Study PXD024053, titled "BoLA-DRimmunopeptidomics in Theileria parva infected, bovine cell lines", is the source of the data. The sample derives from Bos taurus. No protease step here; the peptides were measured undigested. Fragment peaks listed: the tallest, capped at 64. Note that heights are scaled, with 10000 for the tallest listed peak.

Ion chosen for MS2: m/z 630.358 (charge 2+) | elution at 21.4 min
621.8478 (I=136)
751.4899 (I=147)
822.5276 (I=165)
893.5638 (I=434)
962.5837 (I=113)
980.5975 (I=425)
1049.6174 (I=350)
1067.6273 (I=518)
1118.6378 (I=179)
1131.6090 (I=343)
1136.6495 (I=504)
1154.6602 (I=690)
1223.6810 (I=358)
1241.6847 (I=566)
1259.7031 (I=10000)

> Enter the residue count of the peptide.
A total of 13 residues.

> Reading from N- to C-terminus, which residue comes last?
Serine (S).

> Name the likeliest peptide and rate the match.
#1 KPKRAAVAASSSS (high, 99%)

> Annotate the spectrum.
751.4899  b7
822.5276  b8
893.5638  b9
962.5837  b10-H2O
980.5975  b10
1049.6174  b11-H2O
1067.6273  b11
1131.6090  y12
1136.6495  b12-H2O
1154.6602  b12
1259.7031  precursor